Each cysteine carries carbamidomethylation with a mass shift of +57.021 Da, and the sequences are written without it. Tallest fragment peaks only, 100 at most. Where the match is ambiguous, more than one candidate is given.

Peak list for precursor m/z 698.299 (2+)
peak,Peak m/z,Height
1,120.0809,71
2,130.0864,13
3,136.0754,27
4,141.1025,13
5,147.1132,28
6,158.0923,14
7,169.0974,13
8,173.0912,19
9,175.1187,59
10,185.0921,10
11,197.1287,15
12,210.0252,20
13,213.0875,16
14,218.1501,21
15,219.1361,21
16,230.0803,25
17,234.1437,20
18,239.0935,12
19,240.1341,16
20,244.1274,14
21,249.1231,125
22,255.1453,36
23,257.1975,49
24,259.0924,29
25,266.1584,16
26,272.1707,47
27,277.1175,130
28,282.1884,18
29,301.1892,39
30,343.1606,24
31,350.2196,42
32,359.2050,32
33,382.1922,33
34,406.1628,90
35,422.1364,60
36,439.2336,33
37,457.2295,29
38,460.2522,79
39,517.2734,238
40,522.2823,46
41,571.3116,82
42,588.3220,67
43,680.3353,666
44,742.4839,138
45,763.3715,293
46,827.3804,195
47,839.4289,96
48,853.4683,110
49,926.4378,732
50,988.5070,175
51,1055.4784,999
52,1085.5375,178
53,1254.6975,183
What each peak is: 175.1187 [y1 +R], 272.1707 [y2 +P], 359.2050 [y3 +S], 460.2522 [y4 +T], 517.2734 [y5 +G], 680.3353 [y6 +Y], 827.3804 [y7 +M(ox)], 277.1175 [b2 +FE], 406.1628 [b3 +E], 158.0923 [y1-NH3], 255.1453 [y2-NH3], 763.3715 [y7-CH4SO], 926.4378 [y8-CH4SO], 1055.4784 [y9-CH4SO], 249.1231 [a2], 343.1606 [GTSP internal], 120.0809 [immonium F], 136.0754 [immonium Y]
Possible identities:
1. FEEYM(ox)YGTSPR (prob. 0.99)
PTMs: oxidation on M5 | Intensity explained: 69% | Backbone bonds with an ion: 9 of 10 | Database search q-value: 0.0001 | Precursor neutral mass: 1394.583 Da

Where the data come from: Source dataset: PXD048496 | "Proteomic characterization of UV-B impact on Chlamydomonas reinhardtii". The sample comes from Chlamydomonas reinhardtii. Conditions of this sample: material: cells, membrane-enriched pellet; treatment: UV-B; time: 16 h; medium: High Salt Medium. Protease: trypsin. Spectra were acquired on Q Exactive HF.